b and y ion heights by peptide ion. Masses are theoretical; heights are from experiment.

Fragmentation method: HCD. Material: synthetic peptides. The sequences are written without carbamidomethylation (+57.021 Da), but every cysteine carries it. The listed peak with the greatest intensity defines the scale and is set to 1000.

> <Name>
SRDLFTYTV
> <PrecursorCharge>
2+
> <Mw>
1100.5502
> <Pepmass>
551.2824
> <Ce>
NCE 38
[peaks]
118.086;484 <y1> / 219.134;890 <y2> / 244.140;110 <b2> / 359.167;316 <b3> / 472.251;280 <b4> /
619.320;417 <b5> / 720.367;1000 <b6> / 883.431;505 <b7>
END

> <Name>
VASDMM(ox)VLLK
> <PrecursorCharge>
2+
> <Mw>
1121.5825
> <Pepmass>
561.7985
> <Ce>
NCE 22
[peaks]
147.113;106 <y1> / 171.113;640 <b2> / 258.145;82 <b3> / 260.197;85 <y2> / 373.172;42 <b4> /
373.281;38 <y3> / 472.349;26 <y4> / 476.746;207 <y8++> / 504.212;18 <b5> / 512.264;128 <y9++> /
619.385;65 <y5> / 651.248;16 <b6> / 750.425;112 <y6> / 863.400;37 <b8> / 865.452;127 <y7> /
952.484;1000 <y8> / 976.484;47 <b9> / 1023.521;233 <y9>
END

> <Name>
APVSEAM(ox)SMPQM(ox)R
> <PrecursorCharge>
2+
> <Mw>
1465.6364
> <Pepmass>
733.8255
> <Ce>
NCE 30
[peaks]
169.097;975 <b2> / 268.166;215 <b3> / 355.198;173 <b4> / 484.240;294 <b5> / 547.266;832 <y4> /
698.307;233 <y12++> / 912.374;625 <y7> / 983.411;649 <y8> / 1112.453;175 <y9> / 1199.485;1000 <y10>
END

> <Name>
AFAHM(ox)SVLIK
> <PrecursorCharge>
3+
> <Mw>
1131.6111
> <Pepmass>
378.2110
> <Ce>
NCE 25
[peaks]
147.113;311 <y1> / 219.113;132 <b2> / 260.197;148 <y2> / 373.281;133 <y3> / 422.241;557 <y7++> /
457.760;1000 <y8++> / 472.349;28 <y4> / 531.294;521 <y9++> / 559.381;96 <y5> / 661.276;15 <b6> /
706.417;222 <y6> / 760.345;34 <b7> / 843.476;35 <y7> / 873.429;14 <b8>
END

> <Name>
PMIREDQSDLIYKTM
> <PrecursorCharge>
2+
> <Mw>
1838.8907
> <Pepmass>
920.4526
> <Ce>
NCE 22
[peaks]
379.201;248 <y3> / 542.264;260 <y4> / 593.282;174 <b10++> / 649.824;349 <b11++> / 731.356;205 <b12++> /
742.355;126 <b6> / 768.432;139 <y6> / 795.403;600 <b13++> / 845.927;1000 <b14++> / 1072.473;195 <b9> /
1185.557;202 <b10> / 1298.641;433 <b11> / 1461.704;315 <b12>
END

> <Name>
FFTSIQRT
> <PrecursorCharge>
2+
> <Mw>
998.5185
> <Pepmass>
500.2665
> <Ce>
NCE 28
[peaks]
276.167;50 <y2> / 295.144;229 <b2> / 302.674;8 <y5++> / 353.198;41 <y6++> / 396.192;44 <b3> /
404.225;258 <y3> / 426.732;13 <y7++> / 440.737;18 <b7++> / 483.224;29 <b4> / 517.309;190 <y4> /
596.308;5 <b5> / 604.341;382 <y5> / 705.389;1000 <y6> / 852.457;154 <y7>
END

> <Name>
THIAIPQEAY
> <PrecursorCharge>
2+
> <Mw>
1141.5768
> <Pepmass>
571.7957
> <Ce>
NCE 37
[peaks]
182.081;493 <y1> / 239.114;452 <b2> / 253.118;143 <y2> / 317.190;53 <b6++> / 352.198;460 <b3> /
381.219;14 <b7++> / 382.161;8 <y3> / 423.235;1000 <b4> / 445.740;14 <b8++> / 510.219;6 <y4> /
536.319;944 <b5> / 607.272;57 <y5> / 633.372;78 <b6> / 761.430;104 <b7> / 890.473;25 <b8>
END